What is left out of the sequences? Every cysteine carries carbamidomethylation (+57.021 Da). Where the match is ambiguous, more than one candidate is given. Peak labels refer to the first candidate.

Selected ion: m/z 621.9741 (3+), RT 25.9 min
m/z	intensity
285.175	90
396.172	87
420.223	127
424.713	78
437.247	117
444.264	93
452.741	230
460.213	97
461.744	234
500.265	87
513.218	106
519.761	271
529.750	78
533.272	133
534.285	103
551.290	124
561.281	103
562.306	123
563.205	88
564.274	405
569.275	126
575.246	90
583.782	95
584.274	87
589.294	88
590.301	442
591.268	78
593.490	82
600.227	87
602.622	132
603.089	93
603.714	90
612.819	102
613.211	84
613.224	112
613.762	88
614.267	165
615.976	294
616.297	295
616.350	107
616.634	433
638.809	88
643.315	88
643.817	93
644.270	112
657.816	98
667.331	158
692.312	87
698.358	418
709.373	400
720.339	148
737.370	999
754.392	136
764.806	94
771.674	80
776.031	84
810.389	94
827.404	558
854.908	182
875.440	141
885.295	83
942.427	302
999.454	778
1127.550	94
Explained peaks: 437.25 is y3, 551.29 is y4, 698.36 is y5, 827.40 is y6, 942.43 is y7, 999.45 is y8, 1127.55 is y9, 564.27 is y9^2, 533.27 is b4, 590.30 is b5, 737.37 is b6, 461.74 is b8^2, 583.78 is b10^2, 420.22 is y3-17, 657.82 is y11-17^2, 720.34 is b6-17, 452.74 is b8-18^2, 562.31 is a5, 709.37 is a6, 615.98 is precursor-18^3, 616.30 is precursor-17^3, 616.63 is precursor-17^3+i
Plausible peptides:
1. RFTQGFKGDEFNVYR, probability 99%
Molecular formula: C85H122N24O24
Theoretical neutral mass: 1862.9064 Da
Precursor mass error: -3.2 ppm
Share of listed intensity explained: 61%
Bonds covered: 9 of 14
Observed mass: 1862.900 Da
Residues the ladder does not order: R1-Q4, V13-R15

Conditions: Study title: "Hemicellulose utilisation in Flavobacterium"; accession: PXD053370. Sample: Flavobacterium sp. F52. The sample was digested using trypsin. Run on Orbitrap Fusion.